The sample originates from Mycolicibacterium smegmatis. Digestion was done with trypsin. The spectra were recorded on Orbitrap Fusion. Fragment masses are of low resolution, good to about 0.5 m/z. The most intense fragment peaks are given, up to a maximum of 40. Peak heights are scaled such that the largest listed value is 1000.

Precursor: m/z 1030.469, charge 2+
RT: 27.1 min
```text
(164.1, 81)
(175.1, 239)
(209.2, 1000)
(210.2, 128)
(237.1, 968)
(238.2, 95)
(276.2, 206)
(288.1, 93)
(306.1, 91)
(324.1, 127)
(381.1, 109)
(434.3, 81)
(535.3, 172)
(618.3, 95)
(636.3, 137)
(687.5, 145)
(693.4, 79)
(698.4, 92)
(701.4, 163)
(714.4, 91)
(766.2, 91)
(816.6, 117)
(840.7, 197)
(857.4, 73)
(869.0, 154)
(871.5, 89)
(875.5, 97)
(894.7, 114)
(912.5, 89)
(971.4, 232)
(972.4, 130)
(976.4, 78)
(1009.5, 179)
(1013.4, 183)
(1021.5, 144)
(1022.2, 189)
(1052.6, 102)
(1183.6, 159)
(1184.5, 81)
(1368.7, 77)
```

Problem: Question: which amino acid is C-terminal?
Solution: Arginine, R.

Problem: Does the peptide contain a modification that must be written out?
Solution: No, none.

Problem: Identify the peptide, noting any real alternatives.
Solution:
1. HVSGPGTGPSPDTATYTSGDR (0.99)

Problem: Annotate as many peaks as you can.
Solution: 175.1 y1, 209.2 a2, 237.1 b2, 306.1 b3-H2O, 324.1 b3, 381.1 b4, 434.3 y4, 535.3 y5 or b6, 618.3 b7-H2O, 636.3 b7, 693.4 b8, 698.4 y6, 857.4 b18^2, 869.0 y18^2, 912.5 y19^2, 971.4 y9, 972.4 y9 iso1, 1021.5 precursor-H2O^2, 1183.6 y11, 1184.5 y11 iso1

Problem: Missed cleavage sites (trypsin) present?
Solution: Count: 0.

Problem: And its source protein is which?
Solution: Large-conductance mechanosensitive channel (mscL, I7G7T0), residues 134 to 154.

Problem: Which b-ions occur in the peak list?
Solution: b2, b3, b4, b7, b8 and b18.

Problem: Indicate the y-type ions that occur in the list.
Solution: y1, y4, y6, y9, y11, y18 and y19.